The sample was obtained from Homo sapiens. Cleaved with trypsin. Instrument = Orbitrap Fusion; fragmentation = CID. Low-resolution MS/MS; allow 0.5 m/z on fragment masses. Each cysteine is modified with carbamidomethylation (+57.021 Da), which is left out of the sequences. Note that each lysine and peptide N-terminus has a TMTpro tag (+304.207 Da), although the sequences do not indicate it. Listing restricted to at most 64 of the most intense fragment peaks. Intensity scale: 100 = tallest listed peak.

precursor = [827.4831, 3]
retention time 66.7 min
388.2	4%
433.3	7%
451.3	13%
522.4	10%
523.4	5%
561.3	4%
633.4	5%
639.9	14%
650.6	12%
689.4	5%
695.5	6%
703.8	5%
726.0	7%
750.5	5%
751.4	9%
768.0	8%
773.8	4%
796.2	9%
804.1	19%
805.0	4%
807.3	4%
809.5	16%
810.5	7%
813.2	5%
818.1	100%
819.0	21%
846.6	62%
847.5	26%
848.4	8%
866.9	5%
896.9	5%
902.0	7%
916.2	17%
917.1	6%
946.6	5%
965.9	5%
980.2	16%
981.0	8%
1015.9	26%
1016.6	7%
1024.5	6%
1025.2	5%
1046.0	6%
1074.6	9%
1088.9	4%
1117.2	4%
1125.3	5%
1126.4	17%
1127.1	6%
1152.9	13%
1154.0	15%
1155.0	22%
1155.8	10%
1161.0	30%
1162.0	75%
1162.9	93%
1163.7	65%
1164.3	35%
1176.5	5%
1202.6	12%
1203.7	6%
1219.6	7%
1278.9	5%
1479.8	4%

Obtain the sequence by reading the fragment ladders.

The 3+ precursor ion, m/z 827.4831, has neutral mass 2479.427 Da.

y ions, from the C-terminus, starting at water plus a proton (19.018):
y1 451.3: +432.3 = K(+304.21)
y2 522.4: +71.1 = A
y3 650.6: +128.2 = Q
y5 846.6: +196.0 = a gap (could be P + V, in either order)
y6 1278.9: +432.3 = K(+304.21)
Step from the final y ion to the whole peptide (MH+): 1201.5 = a gap that this step does not resolve

b ions in order from the N-terminus, measured from a proton (1.007):
b1 433.3: +432.3 = Q with the terminal +304.21
b2 561.3: +128.0 = Q
b3 689.4: +128.1 = Q
b5 946.6: +257.2 = a gap (could be A + W, or C(+57.02) + P, or E + Q, or R + T, in either order)
b6 1074.6: +128.0 = Q
b7 1202.6: +128.0 = Q

Together the steps give QQQ[257.2 Da]QQK[196.0 Da]QAK, with each open stretch written as its mass.

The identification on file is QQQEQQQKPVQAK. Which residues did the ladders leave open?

- EQ: calculated 257.101, observed 257.2
- PV: calculated 196.121, observed 196.0
The peptide's calculated mass is 2479.433 Da.

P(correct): 0.99
Peaks accounted for: 818.1 b8^2, 846.6 y5, 1015.9 b12^2 or y12-H2O^2, 847.5 y5 M+1, 916.2 b10^2, 980.2 b11^2, 639.9 y6^2, 451.3 y1, 1202.6 b7, 650.6 y3, 522.4 y2, 1074.6 b6, 768.0 y8^2, 433.3 b1, 1203.7 b7 M+1, 946.6 b5, 633.4 y3-NH3, 689.4 b3, 1278.9 y6, 523.4 y2 M+1, 561.3 b2